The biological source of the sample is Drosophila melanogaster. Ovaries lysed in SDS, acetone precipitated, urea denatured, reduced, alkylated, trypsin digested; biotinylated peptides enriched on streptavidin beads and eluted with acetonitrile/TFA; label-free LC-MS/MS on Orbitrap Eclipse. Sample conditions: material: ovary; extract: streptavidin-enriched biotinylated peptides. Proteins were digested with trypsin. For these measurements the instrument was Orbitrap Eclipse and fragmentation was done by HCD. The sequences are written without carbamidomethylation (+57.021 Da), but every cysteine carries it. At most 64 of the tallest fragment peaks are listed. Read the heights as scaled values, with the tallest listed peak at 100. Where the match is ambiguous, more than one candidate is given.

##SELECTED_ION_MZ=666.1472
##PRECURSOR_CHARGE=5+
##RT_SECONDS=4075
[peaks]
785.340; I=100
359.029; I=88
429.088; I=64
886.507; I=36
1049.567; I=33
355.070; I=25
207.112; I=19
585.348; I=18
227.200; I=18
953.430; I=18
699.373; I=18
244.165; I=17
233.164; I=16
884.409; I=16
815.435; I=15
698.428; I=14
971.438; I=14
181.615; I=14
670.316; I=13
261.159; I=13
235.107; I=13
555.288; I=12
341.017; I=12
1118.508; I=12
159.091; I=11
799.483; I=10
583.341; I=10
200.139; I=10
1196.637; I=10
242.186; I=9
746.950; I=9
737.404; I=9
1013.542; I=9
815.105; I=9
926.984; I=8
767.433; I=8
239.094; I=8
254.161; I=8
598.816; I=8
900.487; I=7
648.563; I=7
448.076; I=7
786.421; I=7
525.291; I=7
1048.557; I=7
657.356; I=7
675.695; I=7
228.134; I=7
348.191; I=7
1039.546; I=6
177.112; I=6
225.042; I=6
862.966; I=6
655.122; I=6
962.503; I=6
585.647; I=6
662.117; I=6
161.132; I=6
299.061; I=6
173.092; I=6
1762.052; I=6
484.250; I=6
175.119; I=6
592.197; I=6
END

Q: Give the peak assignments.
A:
* 173.092 = int TA
* 200.139 = int IN-CO
* 207.112 = int SF-CO
* 228.134 = int IN
* 233.164 = int FI-CO
* 235.107 = int SF
* 244.165 = y2
* 254.161 = b2
* 261.159 = int FI
* 348.191 = int SFI
* 484.250 = b4
* 525.291 = y9++
* 555.288 = b5
* 585.348 = y5
* 598.816 = y10++
* 670.316 = b6
* 675.695 = y18+++
* 698.428 = y6
* 699.373 = y19+++
* 785.340 = b7
* 799.483 = y7
* 815.105 = y22+++
* 815.435 = y22+++ M+1
* 862.966 = y15++
* 884.409 = b8
* 886.507 = y8
* 953.430 = b9-H2O
* 971.438 = b9
* 1039.546 = y19-H2O++
* 1048.557 = y19++
* 1049.567 = y9
* 1118.508 = b10
* 1196.637 = y10

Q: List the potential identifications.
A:
1. RPETADDVSFIATAQKSAELFYSTINARPK (confidence 0.99)

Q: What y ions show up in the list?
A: y2, y5, y6, y7, y8, y9, y10, y15, y18, y19 and y22.

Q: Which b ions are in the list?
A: b2, b4, b5, b6, b7, b8, b9 and b10.

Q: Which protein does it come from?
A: Caprin homolog (Capr, Q9I7D3), residues 252 to 281.

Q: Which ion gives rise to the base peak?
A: Identity of m/z 785.340: b7 - the first 7 residues (RPETADD), charge 1+.